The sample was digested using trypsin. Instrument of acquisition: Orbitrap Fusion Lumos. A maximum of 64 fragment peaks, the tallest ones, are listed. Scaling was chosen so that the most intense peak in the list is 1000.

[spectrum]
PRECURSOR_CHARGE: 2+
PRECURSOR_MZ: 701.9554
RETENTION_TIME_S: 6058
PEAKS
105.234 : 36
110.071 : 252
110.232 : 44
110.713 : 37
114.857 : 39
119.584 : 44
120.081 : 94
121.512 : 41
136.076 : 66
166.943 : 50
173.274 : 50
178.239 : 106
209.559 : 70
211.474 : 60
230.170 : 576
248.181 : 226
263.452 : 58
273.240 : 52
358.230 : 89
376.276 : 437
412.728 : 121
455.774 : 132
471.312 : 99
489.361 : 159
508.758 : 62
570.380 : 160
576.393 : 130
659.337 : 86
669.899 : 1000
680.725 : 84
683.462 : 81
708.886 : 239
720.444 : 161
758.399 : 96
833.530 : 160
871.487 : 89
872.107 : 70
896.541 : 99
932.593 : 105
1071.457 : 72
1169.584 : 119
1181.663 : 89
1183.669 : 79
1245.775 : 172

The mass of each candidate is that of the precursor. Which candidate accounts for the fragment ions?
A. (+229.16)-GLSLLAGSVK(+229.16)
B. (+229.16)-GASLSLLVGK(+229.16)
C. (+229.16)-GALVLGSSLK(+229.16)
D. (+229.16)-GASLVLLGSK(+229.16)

C.

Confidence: 0.99
Matched peaks:
mz,ion
230.170,intact tag
358.230,b2
376.276,y1
471.312,b3
489.361,y2
570.380,b4
576.393,y3
683.462,b5
720.444,y5
833.530,y6
896.541,b8-H2O
932.593,y7